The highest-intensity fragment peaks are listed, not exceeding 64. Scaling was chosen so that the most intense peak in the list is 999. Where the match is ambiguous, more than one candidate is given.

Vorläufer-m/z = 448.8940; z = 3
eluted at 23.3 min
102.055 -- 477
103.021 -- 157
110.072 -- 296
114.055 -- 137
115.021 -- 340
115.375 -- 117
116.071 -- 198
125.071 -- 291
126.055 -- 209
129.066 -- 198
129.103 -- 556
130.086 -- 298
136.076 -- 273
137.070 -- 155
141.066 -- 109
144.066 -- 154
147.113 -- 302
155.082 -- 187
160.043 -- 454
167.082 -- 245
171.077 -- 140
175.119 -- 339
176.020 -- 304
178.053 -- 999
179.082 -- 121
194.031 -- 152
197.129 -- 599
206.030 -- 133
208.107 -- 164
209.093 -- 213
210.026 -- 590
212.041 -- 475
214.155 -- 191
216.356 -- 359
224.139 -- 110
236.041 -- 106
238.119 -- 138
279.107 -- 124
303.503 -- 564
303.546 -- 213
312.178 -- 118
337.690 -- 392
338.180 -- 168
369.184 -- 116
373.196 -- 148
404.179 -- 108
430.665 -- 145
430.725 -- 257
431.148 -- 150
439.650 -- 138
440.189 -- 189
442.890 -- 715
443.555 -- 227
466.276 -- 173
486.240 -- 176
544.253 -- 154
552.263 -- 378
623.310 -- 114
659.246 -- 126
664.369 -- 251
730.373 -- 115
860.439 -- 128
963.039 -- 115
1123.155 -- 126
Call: QINEADAHKYR
Confidence in the match: 99%
Molecular formula: C57H89N19O19
Explained intensity: 26%
Cleavages seen: 6 of 10
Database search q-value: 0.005
Precursor neutral mass: 1343.660 Da
Order taken from the database: Q1-I2, N3-E4, A5-D6, A7-H8
Ions assigned:
mz,ion
442.890,precursor-H2O³⁺
102.055,Imm-E
337.690,y5²⁺
552.263,y9²⁺
175.119,y1
110.072,Imm-H
136.076,Imm-Y
430.725,y7²⁺
214.155,a2
486.240,y8-H2O²⁺
466.276,y3
338.180,y2
860.439,y7
224.139,b2-H2O

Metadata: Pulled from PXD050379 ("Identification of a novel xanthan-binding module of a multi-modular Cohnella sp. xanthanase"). The sample derives from Cohnella sp. Recorded for this sample: strain: 56 VKM B-36720; genome: JAZDQE000000000; material: culture supernatant (secretome); extract: in-gel tryptic digest. enzyme=trypsin. Fragment spectra were generated by HCD and measured on Q Exactive HF.